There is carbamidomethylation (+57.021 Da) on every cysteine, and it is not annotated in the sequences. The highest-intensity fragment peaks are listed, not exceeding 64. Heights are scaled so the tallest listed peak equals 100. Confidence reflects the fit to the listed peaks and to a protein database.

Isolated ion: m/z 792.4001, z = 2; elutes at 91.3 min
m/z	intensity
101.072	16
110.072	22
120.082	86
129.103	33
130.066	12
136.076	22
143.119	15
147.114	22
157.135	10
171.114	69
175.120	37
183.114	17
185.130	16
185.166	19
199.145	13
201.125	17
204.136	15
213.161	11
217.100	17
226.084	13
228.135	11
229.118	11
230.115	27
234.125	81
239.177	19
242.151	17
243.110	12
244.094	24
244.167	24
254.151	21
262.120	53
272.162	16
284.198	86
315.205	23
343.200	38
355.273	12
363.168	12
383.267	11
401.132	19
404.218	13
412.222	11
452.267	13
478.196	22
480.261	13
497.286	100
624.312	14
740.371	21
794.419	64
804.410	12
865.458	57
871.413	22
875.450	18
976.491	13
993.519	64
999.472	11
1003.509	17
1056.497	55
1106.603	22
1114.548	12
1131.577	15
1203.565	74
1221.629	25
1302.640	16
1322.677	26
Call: NFTDIQAGLNTAYR
Reliability: 99%
Not ruled out: none in contention
Modifications: none
Monoisotopic mass: 1582.7740 Da
Intensity explained: 37%
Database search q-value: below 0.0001
Protein: 2-methoxy-6-polyprenyl-1,4-benzoquinol methylase, mitochondrial (COQ5, Q59ZE2)
Taxon: Candida albicans
Observed mass: 1582.786 Da
Order not fixed by the main ion series: N1-F2, G8-L9, N10-Y13
Ions assigned: Imm-F 120.082 | a2 234.125 | y7 794.419 | y9 993.519 | y8 865.458 | b2 262.120 | y1 175.120 | y12 1322.677 | y11 1221.629 | Imm-Y 136.076 | b4 478.196 | y10 1106.603 | internal AGL 242.151 | Imm-Q 101.072 | y5 624.312 | y9-NH3 976.491 | b3 363.168

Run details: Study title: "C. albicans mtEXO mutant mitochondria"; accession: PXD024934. In terms of species, the sample is from Candida albicans. Protease for the digest: trypsin. The instrument in this experiment was LTQ Orbitrap Elite; ions were fragmented by HCD.